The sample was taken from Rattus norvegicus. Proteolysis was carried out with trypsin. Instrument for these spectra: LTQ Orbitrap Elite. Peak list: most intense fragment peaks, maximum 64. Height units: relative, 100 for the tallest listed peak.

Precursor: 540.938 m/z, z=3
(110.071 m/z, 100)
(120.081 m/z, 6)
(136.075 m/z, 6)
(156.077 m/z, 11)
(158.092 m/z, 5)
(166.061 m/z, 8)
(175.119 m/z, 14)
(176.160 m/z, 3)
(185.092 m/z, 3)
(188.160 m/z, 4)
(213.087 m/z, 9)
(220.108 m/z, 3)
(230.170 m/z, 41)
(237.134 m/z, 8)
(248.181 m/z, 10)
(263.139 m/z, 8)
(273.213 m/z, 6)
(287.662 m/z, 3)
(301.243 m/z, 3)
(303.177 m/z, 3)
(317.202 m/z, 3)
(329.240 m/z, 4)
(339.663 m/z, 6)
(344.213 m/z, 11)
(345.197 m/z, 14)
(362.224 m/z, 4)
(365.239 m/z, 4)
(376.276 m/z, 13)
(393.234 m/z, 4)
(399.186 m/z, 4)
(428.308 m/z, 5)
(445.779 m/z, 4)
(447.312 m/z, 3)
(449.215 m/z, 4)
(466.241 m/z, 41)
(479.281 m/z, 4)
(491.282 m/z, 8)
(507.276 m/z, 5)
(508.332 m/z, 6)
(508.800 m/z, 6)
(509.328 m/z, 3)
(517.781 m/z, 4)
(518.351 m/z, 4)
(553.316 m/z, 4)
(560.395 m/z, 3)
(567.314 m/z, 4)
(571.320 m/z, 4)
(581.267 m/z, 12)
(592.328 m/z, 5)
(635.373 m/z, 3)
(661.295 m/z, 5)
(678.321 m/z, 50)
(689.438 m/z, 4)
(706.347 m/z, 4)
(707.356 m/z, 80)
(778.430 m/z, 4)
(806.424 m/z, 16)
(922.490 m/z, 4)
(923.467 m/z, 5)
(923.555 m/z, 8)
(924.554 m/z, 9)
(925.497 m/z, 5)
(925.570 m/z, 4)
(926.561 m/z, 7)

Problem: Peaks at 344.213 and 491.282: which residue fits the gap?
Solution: The distance between the peaks is 147.069, which fits the residue mass of phenylalanine (F), 147.068.

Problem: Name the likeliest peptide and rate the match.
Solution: (tmt)-NFTDVHPDYGAR
Estimated probability: 99%

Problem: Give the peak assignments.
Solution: 110.071 Imm-H | 120.081 Imm-F | 136.075 Imm-Y | 158.092 y1-NH3 | 175.119 y1 | 185.092 PD-CO internal | 213.087 PD internal | 230.170 intact tag | 237.134 VH internal | 303.177 y3 | 339.663 y6++ | 344.213 b1 | 399.186 y7-H2O++ | 449.215 y4-NH3 | 466.241 y4 | 491.282 b2 | 581.267 y5 | 592.328 b3 | 661.295 y6-NH3 | 678.321 y6 | 707.356 b4 | 778.430 a5 | 806.424 b5

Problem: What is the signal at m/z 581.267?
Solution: What appears at m/z 581.267 is y5, namely the last 5 residues (DYGAR), charge 1+.

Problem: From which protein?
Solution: Catalase (Cat, P04762), residues 481 to 492.

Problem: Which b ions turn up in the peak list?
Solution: b1, b2, b3, b4 and b5.